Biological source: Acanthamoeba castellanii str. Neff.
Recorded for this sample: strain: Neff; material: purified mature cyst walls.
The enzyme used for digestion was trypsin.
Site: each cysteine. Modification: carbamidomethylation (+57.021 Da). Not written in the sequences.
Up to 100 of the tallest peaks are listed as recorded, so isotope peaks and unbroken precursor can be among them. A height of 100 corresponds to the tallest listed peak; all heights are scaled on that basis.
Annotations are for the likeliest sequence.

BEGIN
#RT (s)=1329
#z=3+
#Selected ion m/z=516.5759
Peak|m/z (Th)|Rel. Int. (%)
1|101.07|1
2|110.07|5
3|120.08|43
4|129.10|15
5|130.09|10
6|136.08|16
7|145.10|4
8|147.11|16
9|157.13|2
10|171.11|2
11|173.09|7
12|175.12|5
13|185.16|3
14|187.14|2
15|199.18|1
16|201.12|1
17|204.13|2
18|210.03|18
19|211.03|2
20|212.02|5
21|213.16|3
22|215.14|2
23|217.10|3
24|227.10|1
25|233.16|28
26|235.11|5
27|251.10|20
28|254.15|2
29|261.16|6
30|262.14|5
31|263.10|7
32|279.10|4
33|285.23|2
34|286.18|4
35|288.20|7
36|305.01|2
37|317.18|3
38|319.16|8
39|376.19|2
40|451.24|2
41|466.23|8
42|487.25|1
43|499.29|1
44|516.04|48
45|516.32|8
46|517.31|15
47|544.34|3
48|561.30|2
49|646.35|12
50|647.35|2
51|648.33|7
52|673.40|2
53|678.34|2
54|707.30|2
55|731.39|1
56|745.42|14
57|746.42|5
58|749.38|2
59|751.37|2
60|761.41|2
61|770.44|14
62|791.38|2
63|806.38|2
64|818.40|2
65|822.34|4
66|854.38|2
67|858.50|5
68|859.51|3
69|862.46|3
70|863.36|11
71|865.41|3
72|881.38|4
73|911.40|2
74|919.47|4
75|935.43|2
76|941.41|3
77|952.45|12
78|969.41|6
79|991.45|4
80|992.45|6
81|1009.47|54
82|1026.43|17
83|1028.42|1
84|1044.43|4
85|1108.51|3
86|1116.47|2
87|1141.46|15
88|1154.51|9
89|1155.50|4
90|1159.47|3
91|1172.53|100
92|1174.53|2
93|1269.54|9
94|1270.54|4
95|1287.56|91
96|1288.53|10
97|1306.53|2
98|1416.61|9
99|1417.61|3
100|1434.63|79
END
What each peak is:
147.11  y_1 +K
262.14  y_2 +D
319.16  y_3 +G
466.23  y_4 +F
751.37  y_6 +RE
865.41  y_7 +N
952.45  y_8 +S
1009.47  y_9 +G
1172.53  y_10 +Y
1287.56  y_11 +D
1434.63  y_12 +F
261.16  b_2 +IF
376.19  b_3 +D
129.10  y_1-H2O
130.09  y_1-NH3
991.45  y_9-H2O
992.45  y_9-NH3
1154.51  y_10-H2O
1416.61  y_12-H2O
233.16  a_2
235.11  int. FD-CO
251.10  int. DY-CO
263.10  int. FD
279.10  int. DY
120.08  Imm-F
136.08  Imm-Y
1417.61  y_12-H2O isotope
Assignment: IFDYGSNREFGDK - almost certain
Calculated monoisotopic mass: 1546.7052 Da; Bond coverage: 11 of 12; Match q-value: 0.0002; Protein's organism: Acanthamoeba castellanii; Neutral mass: 1546.706 Da; Order not shown by the fragments: R8-E9
Likely interfering peptide: TAIVEGLATR [z=2] - b_2 173.09, y_1 175.12, b_3 286.18, y_5 517.31, y_6 646.35, y_7 745.42, y_8 858.50